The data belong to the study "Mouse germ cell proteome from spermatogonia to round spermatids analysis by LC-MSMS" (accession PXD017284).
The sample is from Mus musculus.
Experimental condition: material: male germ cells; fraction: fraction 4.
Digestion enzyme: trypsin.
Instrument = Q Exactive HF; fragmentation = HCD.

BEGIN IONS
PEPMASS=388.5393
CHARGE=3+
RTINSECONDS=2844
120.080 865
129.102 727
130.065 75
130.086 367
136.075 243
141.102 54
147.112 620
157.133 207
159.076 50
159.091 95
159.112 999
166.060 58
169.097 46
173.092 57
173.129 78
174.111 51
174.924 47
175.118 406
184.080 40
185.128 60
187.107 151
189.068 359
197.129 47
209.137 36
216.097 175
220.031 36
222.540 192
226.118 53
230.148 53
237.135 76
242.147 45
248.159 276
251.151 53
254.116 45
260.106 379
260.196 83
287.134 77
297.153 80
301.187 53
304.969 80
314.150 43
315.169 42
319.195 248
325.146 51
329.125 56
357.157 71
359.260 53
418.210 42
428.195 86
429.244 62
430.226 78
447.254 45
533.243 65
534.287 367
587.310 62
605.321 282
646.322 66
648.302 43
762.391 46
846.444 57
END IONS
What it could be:
1) SVMGALASQATK (firm, 99%)
Formula: C48H86N14O17S; Calculated mass: 1162.6016 Da; Mass error: -4.8 ppm; Bond coverage: 7 of 11; Protein's organism: Mus musculus; Measured neutral mass: 1162.596 Da
Explained peaks: y1-18 = 129.102 | y1-17 = 130.086 | y1 = 147.112 | internal-AL-28 = 157.133 | internal-AS = 159.076 | a2 = 159.112 | b2-18 = 169.097 | internal-AT = 173.092 | internal-AL = 185.128 | b2 = 187.107 | internal-MG = 189.068 | internal-SQ = 216.097 | y2-18 = 230.148 | internal-GAL = 242.147 | y2 = 248.159 | internal-MGA = 260.106 | internal-ASQ = 287.134 | y3-18 = 301.187 | y3 = 319.195 | b4-18 = 357.157 | b5-18 = 428.195 | y4-18 = 429.244 | y4-17 = 430.226 | y4 = 447.254 | y5 = 534.287 | y6-18 = 587.310 | y6 = 605.321